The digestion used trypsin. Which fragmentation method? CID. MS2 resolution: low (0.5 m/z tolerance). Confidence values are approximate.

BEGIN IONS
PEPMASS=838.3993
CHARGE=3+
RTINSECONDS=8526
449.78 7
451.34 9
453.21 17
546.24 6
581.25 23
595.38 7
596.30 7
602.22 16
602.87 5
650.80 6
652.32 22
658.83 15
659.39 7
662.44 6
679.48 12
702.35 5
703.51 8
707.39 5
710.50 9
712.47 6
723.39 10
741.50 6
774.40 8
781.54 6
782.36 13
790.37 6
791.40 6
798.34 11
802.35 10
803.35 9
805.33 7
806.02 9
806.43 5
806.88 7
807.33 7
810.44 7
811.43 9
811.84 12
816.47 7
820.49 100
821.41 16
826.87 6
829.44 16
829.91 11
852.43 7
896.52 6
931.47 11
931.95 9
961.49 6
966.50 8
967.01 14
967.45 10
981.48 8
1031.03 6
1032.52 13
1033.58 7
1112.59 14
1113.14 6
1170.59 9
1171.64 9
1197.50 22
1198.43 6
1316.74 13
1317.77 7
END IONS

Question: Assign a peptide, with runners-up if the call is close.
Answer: (ac)-VEK(tmtpro)EEAGGGISEEEAAQYDR [99%]

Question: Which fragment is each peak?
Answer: y3 (453.21); y4 (581.25); b9++ (602.22); y5 (652.32); b10++ (658.83); b11++ (702.35); b3 (703.51); y6 (723.39); y14++ (741.50); y7 (852.43); b15++ (931.47); b5 (961.49); b16++ (967.01); y8 (981.48); b17++ (1031.03); b6 (1032.52); b6 13C (1033.58); b18++ (1112.59); y10 (1197.50); y10 13C (1198.43); b10 (1316.74); b10 13C (1317.77)

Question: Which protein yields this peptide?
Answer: SUMO-activating enzyme subunit 1 (SAE1, Q9UBE0), residues 2 to 21.